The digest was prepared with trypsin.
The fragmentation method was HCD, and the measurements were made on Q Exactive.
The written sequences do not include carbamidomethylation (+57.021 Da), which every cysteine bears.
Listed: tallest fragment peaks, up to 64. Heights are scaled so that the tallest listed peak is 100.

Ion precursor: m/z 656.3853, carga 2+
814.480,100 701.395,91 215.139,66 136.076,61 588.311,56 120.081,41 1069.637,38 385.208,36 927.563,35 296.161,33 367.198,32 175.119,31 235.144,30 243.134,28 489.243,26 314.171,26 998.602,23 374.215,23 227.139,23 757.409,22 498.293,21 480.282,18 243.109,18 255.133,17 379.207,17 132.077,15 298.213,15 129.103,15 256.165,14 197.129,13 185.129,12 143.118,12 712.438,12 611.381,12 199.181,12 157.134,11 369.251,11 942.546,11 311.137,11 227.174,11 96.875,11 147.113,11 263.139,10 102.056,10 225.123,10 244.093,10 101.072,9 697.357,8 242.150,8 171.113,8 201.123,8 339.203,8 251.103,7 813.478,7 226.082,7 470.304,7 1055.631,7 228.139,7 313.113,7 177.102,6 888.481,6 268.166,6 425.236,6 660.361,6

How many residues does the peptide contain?
Peptide length = 12 residues.

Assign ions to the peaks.
175.12,y1 +R
374.22,y3 +QA
489.24,y4 +D
588.31,y5 +V
701.40,y6 +L
814.48,y7 +L
927.56,y8 +L
998.60,y9 +A
1069.64,y10 +A
243.13,b2 +EI
314.17,b3 +A
385.21,b4 +A
498.29,b5 +L
611.38,b6 +L
225.12,b2-H2O
296.16,b3-H2O
367.20,b4-H2O
480.28,b5-H2O
102.06,a1
215.14,a2
157.13,int IA-CO
185.13,int IA
199.18,int LL-CO
227.17,int LL
244.09,int DQ
256.17,int IAA
298.21,int ALL
369.25,int IAAL
101.07,imm Q

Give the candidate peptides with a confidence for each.
EIAALLLVDQAR (confidence 99%)

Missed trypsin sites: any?
It has none.

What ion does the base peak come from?
The identity of the m/z 814.480 peak is y7: the last 7 residues (LLVDQAR), charge 1+.

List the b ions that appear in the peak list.
b2, b3, b4, b5 and b6.